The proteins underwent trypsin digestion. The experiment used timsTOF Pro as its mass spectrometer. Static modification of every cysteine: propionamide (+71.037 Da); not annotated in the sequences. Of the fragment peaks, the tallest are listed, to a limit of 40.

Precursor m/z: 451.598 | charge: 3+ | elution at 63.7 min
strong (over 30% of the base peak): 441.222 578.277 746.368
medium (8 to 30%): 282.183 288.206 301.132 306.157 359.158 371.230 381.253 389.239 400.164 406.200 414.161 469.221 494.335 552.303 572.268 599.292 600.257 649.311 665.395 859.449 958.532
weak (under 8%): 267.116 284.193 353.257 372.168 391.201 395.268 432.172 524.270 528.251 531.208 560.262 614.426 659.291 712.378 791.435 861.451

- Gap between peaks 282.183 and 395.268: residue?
  The spacing of 113.085 matches leucine or isoleucine (L/I), whose residue mass is 113.084.

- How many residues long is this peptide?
  Number of residues: 12.

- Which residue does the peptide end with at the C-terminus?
  Lysine [K].

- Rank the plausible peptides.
    LPALVIPAHYMK - 99%

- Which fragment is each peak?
  b_3 282.183
int(HY) 301.132
int(PAH) 306.157
int(AHY) 372.168
int(PALV) 381.253
b_4 395.268
int(HYM) 432.172
y_3 441.222
int(PAHY) 469.221
b_5 494.335
y_4 578.277
y_5 649.311
y_6 746.368
y_7 859.449
y_8 958.532

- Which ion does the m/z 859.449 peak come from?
  m/z 859.449 is due to y_7, that is, the last 7 residues (IPAHYMK), charge 1+.

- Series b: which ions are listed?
  b3, b4 and b5.

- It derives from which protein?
  Protein FAM171A1 (FAM171A1, Q5VUB5), residues 578 to 589.